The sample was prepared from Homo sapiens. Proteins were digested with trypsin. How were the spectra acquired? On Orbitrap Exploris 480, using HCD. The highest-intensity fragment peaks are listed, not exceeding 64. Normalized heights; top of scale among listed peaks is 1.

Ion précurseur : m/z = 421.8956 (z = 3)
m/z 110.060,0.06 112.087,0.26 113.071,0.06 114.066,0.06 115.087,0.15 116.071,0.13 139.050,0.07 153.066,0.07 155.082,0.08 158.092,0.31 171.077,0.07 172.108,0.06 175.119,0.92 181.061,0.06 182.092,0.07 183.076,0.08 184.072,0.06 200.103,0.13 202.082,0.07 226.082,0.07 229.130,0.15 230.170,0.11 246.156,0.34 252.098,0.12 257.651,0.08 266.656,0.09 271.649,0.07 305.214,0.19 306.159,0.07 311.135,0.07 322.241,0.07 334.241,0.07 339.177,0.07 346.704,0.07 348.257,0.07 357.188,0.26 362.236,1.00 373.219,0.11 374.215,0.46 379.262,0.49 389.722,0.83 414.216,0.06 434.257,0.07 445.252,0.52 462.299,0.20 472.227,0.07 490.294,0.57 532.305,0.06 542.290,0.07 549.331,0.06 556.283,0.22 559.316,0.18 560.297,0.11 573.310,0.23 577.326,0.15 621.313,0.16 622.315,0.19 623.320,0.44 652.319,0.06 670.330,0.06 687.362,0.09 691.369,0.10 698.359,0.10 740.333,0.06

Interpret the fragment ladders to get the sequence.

For precursor m/z 421.8956 and charge 3+: neutral mass 1262.665 Da.

The y ions, taken from the C-terminus, build up from water plus a proton (19.018):
y1 175.119: +156.101 = R
y2 246.156: +71.037 = A
y3 374.215: +128.059 = Q
y4 445.252: +71.037 = A
y5 573.310: +128.058 = Q
Last y ion to whole peptide (MH+): 690.36 = a stretch that the mass alone does not identify

b ions: N-terminus first, starting mass one proton (1.007):
b1 362.236: +361.229 = G with the terminal +304.21
b2 490.294: +128.058 = Q
b3 577.326: +87.032 = S
b4 691.369: +114.043 = N

Result: [TMTpro]-GQSNQAQAR, 1262.665 Da (calculated).

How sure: 99%
What each peak is:
- 112.087: imm(R-NH3)
- 158.092: y1-NH3
- 172.108: internal QA-CO
- 175.119: y1
- 184.072: internal SN-H2O
- 200.103: internal QA
- 202.082: internal SN
- 229.130: y2-NH3
- 246.156: y2
- 305.214: tag ion
- 334.241: a1
- 357.188: y3-NH3
- 362.236: b1
- 374.215: y3
- 445.252: y4
- 462.299: a2
- 490.294: b2
- 549.331: a3
- 556.283: y5-NH3
- 559.316: b3-H2O
- 560.297: b3-NH3
- 573.310: y5
- 577.326: b3
- 670.330: y6-NH3
- 691.369: b4